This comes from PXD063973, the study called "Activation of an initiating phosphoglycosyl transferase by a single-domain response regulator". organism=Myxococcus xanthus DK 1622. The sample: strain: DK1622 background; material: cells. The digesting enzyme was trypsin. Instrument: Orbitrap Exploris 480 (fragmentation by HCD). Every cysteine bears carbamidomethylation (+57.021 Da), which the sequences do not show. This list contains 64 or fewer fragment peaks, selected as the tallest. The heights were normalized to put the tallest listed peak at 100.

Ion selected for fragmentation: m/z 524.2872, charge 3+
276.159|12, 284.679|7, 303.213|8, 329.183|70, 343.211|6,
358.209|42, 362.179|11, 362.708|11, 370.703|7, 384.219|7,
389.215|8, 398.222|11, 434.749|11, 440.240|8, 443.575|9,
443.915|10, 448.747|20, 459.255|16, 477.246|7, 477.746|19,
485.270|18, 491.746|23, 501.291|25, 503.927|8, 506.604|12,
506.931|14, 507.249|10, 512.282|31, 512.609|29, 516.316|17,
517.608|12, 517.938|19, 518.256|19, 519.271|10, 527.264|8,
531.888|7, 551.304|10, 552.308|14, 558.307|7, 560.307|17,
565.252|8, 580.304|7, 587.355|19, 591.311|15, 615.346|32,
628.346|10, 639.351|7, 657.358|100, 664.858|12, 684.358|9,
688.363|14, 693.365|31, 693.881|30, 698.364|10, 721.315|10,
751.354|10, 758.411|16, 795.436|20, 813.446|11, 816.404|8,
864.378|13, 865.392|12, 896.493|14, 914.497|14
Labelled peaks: 358.21 [y4], 459.26 [y5 +T], 560.31 [y6 +T], 657.36 [y7 +P], 329.18 [y7(2+)], 758.41 [y8 +T], 615.35 [b7], 813.45 [b9 +PT], 914.50 [b10 +T], 684.36 [b15(2+)], 639.35 [y7-H2O], 370.70 [y8-H2O(2+)], 795.44 [b9-H2O], 398.22 [b9-H2O(2+)], 896.49 [b10-H2O], 448.75 [b10-H2O(2+)], 587.36 [a7]
Candidates, best first:
1. KALGTSGPTTPTTPGGK (probable)
Modified residues: none | Molecular formula: C67H115N19O24 | Calculated monoisotopic mass: 1569.8362 Da | Share of listed intensity explained: 41% | Cleavages seen: 7 of 16 | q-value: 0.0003 | From protein: N-acetylmuramoyl-L-alanine amidase (MXAN_0987, Q1DDM5) | Taxon: Myxococcus xanthus | Measured neutral mass: 1569.840 Da | Residues whose order the peaks leave open: K1-G7, P8-T9, P14-G15, G16-K17